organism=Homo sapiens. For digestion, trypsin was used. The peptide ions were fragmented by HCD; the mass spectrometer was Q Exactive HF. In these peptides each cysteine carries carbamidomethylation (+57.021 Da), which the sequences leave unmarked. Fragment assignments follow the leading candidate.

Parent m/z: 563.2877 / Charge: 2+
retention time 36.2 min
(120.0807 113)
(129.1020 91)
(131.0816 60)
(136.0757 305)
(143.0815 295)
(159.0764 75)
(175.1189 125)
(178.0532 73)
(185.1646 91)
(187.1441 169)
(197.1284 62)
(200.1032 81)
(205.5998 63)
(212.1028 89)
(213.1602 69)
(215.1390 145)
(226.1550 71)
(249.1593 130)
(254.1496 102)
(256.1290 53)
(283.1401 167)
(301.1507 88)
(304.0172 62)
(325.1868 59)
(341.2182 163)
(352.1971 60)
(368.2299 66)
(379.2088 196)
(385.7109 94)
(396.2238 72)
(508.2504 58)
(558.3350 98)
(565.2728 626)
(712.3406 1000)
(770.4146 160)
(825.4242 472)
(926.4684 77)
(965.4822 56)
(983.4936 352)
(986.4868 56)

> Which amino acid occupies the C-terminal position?
Arginine, i.e. R.

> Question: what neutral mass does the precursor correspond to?
1124.561 Da. Working: subtract the proton mass 1.00728 from the m/z, then multiply by 2.

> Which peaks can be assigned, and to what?
  175.12 y1 +R
  379.21 y3 +GF
  508.25 y4 +E
  565.27 y5 +G
  283.14 y5²⁺
  712.34 y6 +F
  825.42 y7 +L
  926.47 y8 +T
  983.49 y9 +G
  143.08 b2 +AA
  200.10 b3 +G
  301.15 b4 +T
  965.48 y9-H2O
  396.22 b5-H2O
  131.08 internal GT-CO
  159.08 internal GT
  187.14 internal TL-CO
  197.13 internal TL-H2O
  215.14 internal TL
  120.08 Imm-F

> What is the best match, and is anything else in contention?
AAGTLFGEGFR
ID confidence: confident, 99%
Competing matches: nothing close

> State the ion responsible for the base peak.
Peak at m/z 712.3406, assigned y6: the last 6 residues (FGEGFR), charge 1+.